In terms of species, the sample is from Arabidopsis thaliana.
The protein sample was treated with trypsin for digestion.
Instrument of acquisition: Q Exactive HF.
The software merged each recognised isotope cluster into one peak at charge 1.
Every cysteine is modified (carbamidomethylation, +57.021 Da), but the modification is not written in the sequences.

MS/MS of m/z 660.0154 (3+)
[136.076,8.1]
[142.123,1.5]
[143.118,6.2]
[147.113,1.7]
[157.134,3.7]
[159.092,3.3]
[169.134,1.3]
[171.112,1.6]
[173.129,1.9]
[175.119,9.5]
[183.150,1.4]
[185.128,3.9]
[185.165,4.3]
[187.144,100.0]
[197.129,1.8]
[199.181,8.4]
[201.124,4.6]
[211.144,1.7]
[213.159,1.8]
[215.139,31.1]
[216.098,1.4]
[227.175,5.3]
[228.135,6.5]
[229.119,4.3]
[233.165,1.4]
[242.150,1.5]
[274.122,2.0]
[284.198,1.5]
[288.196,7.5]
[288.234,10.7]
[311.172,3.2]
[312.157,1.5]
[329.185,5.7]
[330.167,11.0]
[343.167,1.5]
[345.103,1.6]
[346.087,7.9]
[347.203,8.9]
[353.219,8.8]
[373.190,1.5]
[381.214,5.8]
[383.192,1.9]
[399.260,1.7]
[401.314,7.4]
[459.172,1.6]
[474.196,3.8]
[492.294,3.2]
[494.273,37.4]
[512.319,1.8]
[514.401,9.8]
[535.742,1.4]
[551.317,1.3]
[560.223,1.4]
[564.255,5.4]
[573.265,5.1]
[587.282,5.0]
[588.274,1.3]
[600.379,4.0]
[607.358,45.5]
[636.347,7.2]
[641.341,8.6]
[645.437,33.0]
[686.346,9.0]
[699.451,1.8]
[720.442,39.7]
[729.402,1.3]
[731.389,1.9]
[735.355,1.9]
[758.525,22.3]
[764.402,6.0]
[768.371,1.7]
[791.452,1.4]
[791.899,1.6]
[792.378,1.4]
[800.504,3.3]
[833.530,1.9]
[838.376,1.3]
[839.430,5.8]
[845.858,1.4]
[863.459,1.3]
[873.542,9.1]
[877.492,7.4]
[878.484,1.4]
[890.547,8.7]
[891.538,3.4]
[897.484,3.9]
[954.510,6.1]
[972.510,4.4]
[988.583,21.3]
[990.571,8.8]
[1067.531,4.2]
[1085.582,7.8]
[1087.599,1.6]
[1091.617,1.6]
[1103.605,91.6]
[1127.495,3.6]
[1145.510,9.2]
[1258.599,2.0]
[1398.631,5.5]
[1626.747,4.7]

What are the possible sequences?
IAECLVGDETGIIIFTAR
Estimated probability: 99%

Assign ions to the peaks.
y1 = 175.119, y3 = 347.203, y4 = 494.273, y5 = 607.358, y6 = 720.442, y7 = 833.530, y8 = 890.547, b2 = 185.128, b4 = 474.196, b5 = 587.282, b6 = 686.346, b11 = 1145.510, b12 = 1258.599, y10-NH3 = 1103.605, b11-H2O = 1127.495, a2 = 157.134, int. GII = 284.198, int. CLV = 373.190